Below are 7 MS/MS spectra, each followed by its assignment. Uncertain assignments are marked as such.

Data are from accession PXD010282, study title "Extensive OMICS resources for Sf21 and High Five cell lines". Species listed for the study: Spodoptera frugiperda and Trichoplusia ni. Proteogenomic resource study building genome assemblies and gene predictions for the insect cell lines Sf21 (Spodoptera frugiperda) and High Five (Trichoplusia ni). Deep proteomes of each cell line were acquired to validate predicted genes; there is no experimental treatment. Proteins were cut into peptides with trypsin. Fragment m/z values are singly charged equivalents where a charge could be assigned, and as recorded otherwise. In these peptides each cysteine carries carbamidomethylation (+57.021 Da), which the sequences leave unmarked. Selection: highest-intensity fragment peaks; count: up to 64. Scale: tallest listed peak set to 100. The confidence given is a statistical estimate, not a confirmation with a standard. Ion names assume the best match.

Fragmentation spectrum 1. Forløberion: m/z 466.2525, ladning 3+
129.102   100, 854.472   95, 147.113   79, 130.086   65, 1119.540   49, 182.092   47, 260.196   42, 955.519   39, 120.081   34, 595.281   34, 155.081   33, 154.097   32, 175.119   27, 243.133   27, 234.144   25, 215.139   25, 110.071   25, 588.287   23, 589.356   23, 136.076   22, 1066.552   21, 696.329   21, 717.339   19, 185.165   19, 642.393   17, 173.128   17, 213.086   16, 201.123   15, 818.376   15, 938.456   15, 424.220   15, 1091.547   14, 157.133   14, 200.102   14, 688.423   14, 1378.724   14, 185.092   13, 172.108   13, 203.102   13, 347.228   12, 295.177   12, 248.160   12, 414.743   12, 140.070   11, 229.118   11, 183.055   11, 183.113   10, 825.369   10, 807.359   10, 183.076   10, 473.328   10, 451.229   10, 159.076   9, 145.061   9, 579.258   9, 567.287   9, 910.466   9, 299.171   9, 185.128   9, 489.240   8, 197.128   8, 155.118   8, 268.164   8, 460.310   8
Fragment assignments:
147.113 y1+
260.196 y2+
642.393 y5+
854.472 y7+
955.519 y8+
200.102 b2+
129.102 y1-H2O+
130.086 y1-NH3+
1066.552 y9-H2O+
182.092 b2-H2O+
183.076 b2-NH3+
295.177 b3-H2O+
424.220 b4-H2O+
1119.540 b10-H2O+
172.108 a2+
595.281 int. PDRPE
Proposed peptide: QALETPDRPEIK - 99%
Theoretical neutral mass: 1395.7358 Da

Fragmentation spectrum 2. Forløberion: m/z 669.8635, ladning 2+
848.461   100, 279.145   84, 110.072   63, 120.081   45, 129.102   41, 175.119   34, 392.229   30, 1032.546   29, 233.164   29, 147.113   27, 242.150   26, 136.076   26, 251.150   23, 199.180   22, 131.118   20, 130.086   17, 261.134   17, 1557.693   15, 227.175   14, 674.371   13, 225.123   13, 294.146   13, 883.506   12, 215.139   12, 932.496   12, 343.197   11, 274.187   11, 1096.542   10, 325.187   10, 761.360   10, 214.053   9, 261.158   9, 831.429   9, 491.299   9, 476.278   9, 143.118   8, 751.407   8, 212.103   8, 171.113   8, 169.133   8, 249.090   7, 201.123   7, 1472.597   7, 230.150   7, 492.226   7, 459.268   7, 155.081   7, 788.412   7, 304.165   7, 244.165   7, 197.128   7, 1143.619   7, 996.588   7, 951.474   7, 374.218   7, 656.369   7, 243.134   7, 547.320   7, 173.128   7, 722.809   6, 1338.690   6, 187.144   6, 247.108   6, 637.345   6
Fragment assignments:
147.113 y1+
294.146 y2+
279.145 b2+
392.229 b3+
491.299 b4+
932.496 b8+
129.102 y1-H2O+
130.086 y1-NH3+
230.150 y2-CH4SO+
656.369 y6-CH4SO+
996.588 y9-CH4SO+
261.134 b2-H2O+
374.218 b3-H2O+
251.150 a2+
110.072 immonium H
Proposed peptide: [Formyl]-IHLVQAQNLM[Oxidation]K - 80% or anything else - 20%

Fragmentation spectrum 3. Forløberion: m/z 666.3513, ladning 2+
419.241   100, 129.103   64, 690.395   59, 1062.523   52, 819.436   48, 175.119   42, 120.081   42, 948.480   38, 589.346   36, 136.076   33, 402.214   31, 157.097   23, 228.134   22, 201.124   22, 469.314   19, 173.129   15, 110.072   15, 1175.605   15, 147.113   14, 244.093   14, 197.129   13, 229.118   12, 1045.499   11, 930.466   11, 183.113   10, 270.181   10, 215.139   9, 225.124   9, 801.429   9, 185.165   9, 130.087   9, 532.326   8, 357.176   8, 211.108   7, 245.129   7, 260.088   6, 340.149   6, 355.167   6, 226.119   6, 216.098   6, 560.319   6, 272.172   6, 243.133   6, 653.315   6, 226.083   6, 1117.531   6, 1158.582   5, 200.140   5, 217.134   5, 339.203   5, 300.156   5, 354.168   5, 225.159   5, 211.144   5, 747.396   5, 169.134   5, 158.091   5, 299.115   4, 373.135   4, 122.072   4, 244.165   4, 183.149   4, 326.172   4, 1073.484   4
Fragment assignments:
175.119 y1+
419.241 y3+
532.326 y4+
589.346 y5+
690.395 y6+
819.436 y7+
948.480 y8+
1062.523 y9+
1175.605 y10+
157.097 b2+
270.181 b3+
158.091 y1-NH3+
402.214 y3-NH3+
801.429 y7-H2O+
930.466 y8-H2O+
1045.499 y9-NH3+
1158.582 y10-NH3+
129.103 a2+
183.149 int. IP-CO
200.140 int. LN-CO
211.144 int. IP
216.098 int. NE-CO
217.134 int. PF-CO
226.083 int. NE-H2O
228.134 int. LN
244.093 int. NE
245.129 int. PF
357.176 int. LNE
373.135 int. NEE
120.081 immonium F
Proposed peptide: GVLNEETGIPFR - 99%
Theoretical neutral mass: 1330.6881 Da | Peptide ends: one end was not made by the enzyme

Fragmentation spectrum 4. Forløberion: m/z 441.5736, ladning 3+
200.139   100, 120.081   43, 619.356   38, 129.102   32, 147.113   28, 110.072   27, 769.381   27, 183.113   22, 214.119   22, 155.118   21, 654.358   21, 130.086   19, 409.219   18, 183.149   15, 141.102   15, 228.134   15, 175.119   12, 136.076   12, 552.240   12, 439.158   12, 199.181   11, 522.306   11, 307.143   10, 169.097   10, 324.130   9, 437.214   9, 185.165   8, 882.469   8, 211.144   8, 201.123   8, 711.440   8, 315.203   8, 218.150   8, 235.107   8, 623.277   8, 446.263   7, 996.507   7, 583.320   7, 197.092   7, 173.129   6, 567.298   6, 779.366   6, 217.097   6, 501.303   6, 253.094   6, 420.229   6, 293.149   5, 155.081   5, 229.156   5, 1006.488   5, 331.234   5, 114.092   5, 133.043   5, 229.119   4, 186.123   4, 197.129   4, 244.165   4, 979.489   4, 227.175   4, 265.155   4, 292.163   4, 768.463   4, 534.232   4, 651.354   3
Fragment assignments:
147.113 y1+
218.150 y2+
331.234 y3+
446.263 y4+
583.320 y5+
292.163 y5++
654.358 y6+
769.381 y7+
882.469 y8+
996.507 y9+
228.134 b2+
129.102 y1-H2O+
130.086 y1-NH3+
201.123 y2-NH3+
979.489 y9-NH3+
200.139 a2+
324.130 int. DAH
437.214 int. IDAH
439.158 int. DAHD
110.072 immonium H
Proposed peptide: NIVNIDAHDLAK - 99%
Theoretical neutral mass: 1321.6990 Da | Peptide ends: one end was not made by the enzyme

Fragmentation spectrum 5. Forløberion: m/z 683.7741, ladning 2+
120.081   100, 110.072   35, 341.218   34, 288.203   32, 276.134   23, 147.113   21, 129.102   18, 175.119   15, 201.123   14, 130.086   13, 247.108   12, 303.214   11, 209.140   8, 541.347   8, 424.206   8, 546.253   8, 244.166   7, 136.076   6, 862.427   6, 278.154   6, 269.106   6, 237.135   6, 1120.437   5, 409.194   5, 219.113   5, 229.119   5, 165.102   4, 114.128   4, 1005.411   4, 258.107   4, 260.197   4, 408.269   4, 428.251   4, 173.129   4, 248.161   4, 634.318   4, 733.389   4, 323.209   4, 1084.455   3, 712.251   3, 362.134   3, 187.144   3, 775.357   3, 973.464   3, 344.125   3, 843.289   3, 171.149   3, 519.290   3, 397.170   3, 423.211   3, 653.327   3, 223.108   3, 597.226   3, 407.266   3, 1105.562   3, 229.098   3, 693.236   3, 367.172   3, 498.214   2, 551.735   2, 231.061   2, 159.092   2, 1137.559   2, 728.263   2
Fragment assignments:
147.113 y1+
278.154 y2+
409.194 y3+
546.253 y4+
775.357 y6+
1005.411 y8+
1120.437 y9+
247.108 b2+
362.134 b3+
693.236 b6+
129.102 y1-H2O+
130.086 y1-NH3+
229.098 b2-H2O+
344.125 b3-H2O+
219.113 a2+
231.061 int. DD
269.106 int. HM
367.172 int. TQH
498.214 int. TQHM
110.072 immonium H
120.081 immonium F
Proposed peptide: [Formyl]-AFDDDTQHMMK - 85% or anything else - 15%
Theoretical neutral mass: 1365.5329 Da

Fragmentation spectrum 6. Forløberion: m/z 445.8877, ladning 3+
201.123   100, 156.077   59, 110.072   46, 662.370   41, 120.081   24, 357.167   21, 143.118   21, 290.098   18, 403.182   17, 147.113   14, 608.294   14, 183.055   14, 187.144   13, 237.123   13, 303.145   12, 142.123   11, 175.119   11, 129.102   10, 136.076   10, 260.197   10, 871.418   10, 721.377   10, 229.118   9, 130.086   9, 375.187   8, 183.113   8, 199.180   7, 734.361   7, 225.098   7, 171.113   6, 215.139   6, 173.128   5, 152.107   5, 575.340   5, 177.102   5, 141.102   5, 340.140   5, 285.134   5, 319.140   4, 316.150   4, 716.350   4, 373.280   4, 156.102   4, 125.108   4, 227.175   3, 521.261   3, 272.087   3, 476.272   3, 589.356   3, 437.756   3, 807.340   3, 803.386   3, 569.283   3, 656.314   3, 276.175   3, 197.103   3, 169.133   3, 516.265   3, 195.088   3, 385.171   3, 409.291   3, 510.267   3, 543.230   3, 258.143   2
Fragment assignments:
156.077 y1+
303.145 y2+
734.361 y6+
871.418 y7+
215.139 b2+
285.134 y2-H2O+
187.144 a2+
319.140 int. GNF
110.072 immonium H
120.081 immonium F
136.076 immonium Y
Proposed peptide: LTYSHGNFLFH - 99%
Theoretical neutral mass: 1334.6408 Da | Organism: Spodoptera frugiperda | Peptide ends: one end was not made by the enzyme

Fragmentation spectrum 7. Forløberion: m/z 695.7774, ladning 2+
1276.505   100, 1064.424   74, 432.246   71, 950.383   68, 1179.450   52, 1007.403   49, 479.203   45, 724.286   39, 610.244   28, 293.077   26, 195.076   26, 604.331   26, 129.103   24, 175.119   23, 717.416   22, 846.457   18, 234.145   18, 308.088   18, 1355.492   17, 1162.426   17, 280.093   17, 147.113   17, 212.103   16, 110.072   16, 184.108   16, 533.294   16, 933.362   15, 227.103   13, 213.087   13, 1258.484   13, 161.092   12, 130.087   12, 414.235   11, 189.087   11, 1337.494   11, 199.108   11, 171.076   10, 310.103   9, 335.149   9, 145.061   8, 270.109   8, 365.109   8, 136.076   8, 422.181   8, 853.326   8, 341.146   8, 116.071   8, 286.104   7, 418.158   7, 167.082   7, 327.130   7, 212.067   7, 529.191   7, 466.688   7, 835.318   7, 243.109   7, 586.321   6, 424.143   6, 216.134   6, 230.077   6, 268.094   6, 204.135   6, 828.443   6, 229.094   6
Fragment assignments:
175.119 y1+
335.149 y2+
422.181 y3+
479.203 y4+
610.244 y5+
724.286 y6+
853.326 y7+
950.383 y8+
1007.403 y9+
1064.424 y10+
1179.450 y11+
1276.505 y12+
212.103 b2+
327.130 b3+
835.318 y7-H2O+
933.362 y8-NH3+
466.688 y8-H2O++
1162.426 y11-NH3+
1258.484 y12-H2O+
195.076 b2-NH3+
310.103 b3-NH3+
424.143 b5-NH3+
184.108 a2+
145.061 int. GS
199.108 int. PE-CO
213.087 int. PN[Deamidated]
227.103 int. PE
230.077 int. N[Deamidated]GG
270.109 int. PN[Deamidated]G
341.146 int. PEN
Proposed peptide: NPN[Deamidated]GGPENMGSCR - 99%
Theoretical neutral mass: 1389.5401 Da